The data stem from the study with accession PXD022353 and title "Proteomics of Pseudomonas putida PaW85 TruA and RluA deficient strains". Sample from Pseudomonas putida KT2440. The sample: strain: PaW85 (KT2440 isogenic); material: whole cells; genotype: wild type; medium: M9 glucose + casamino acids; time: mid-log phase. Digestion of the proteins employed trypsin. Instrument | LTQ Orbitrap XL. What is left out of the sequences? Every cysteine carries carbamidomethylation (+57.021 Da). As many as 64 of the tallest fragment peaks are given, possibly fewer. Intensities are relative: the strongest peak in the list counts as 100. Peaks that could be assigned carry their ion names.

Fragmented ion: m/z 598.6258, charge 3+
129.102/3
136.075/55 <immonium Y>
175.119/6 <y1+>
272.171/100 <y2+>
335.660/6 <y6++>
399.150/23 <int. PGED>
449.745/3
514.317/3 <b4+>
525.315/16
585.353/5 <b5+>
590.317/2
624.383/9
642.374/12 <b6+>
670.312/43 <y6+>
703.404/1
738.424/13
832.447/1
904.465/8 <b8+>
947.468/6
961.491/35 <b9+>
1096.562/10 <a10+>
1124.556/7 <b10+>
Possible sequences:
- RILMAGFDGYPGEDPR, 99%
Chemical formula: C79H120N22O24S
Calculated monoisotopic mass: 1792.8567 Da
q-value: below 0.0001
Source protein: Aldolase/synthase (PP_1791, Q88LY5)
Location: 479-494
Protein's organism: Pseudomonas putida
Neutral mass: 1792.856 Da
Residues whose order the peaks leave open: R1-M4, F7-D8, P11-D14